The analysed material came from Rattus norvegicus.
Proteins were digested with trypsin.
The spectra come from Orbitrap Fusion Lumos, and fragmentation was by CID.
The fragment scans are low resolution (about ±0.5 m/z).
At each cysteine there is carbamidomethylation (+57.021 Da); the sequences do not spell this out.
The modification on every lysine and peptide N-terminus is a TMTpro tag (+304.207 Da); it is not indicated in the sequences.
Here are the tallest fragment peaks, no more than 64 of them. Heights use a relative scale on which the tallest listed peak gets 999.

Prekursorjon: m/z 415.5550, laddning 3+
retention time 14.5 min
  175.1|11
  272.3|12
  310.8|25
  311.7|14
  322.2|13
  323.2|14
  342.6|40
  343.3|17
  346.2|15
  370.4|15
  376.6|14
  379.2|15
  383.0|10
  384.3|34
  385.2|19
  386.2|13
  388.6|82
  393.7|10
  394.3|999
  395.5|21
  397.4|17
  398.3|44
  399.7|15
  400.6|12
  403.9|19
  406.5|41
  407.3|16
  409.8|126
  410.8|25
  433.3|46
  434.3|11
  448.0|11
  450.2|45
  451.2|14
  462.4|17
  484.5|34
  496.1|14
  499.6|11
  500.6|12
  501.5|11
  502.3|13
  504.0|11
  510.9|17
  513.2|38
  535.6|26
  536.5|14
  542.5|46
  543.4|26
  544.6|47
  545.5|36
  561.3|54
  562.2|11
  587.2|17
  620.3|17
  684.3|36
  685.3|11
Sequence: QQPHQM[Oxidation]R
Assignment confidence: 0.90
Competing matches: QMHSNAPR [0.05]
PTMs: oxidation on M6
Formula: C45[13C]7H86N16[15N]2O15S
Calculated mass: 1243.6416 Da
Share of listed intensity explained: 17%
Precursor neutral mass: 1243.643 Da
Order taken from the database: P3-H4, Q5-R7
Interpreted peaks for the first candidate: y5++ at 342.6; prec-H2O+++ at 409.8; b1 at 433.3; b1 isotope at 434.3; y3 at 450.2; y3 isotope at 451.2; b2 at 561.3; b2 isotope at 562.2; y5 at 684.3; y5 isotope at 685.3